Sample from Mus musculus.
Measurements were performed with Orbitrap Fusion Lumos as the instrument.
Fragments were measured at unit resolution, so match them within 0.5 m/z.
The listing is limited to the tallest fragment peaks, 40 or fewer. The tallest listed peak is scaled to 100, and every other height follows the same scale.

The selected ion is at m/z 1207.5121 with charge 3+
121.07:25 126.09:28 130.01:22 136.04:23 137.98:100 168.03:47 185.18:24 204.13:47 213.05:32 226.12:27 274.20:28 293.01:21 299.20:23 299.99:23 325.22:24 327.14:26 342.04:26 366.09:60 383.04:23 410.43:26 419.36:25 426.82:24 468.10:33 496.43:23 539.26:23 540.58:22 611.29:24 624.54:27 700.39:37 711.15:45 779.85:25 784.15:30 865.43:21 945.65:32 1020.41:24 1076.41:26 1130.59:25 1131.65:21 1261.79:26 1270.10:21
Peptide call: no peptide assigned
Precursor neutral mass: 3619.514 Da